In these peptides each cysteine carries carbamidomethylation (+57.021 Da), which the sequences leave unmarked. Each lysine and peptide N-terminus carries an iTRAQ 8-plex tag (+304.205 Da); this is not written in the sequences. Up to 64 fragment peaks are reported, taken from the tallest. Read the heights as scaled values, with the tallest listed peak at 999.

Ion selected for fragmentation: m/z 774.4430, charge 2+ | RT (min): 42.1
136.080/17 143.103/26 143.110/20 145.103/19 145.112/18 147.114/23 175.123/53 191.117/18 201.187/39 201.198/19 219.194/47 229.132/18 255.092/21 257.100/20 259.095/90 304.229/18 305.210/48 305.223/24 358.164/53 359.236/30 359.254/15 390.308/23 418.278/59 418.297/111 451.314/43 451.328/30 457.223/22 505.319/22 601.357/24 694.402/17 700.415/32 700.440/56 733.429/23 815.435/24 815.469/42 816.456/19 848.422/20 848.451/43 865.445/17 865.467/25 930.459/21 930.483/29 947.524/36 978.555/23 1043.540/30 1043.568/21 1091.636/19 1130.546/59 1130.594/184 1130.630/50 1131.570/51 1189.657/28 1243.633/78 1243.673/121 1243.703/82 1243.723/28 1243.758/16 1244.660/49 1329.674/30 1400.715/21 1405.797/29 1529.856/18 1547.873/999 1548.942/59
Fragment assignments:
y3 +IAR: 359.236
y5 +IE: 601.357
y6 +V: 700.440
y7 +D: 815.469
y8 +D: 930.483
y9 +L: 1043.568
y10 +S: 1130.594
b1 +I: 418.297
b2 +S: 505.319
b4 +LD: 733.429
b5 +D: 848.451
b6 +V: 947.524
b8 +IE: 1189.657
y2-NH3: 229.132
y8-NH3++: 457.223
a1: 390.308
p: 1547.873
cleaved tag: 305.210
Rank 1: ISLDDVIEIAR
Probability: 0.99
Elemental formula: C61[13C]7H118N17[15N]O22
Calculated mass: 1546.8873 Da
Precursor error: -10.3 ppm
Explained intensity: 52%
Neutral mass: 1546.871 Da
Specificity: one end was not made by the enzyme
Order taken from the database: I7-E8, I9-R11

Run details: Sample species: Arachis hypogaea. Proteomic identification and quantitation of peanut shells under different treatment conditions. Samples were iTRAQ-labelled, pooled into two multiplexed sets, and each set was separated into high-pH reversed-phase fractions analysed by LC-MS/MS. The sample: run type: fraction series; material: shell; extract: high-pH reversed-phase peptide fraction; itraq channels: mixed treatment conditions. Proteins were digested with trypsin. The instrument in this experiment was TripleTOF 5600.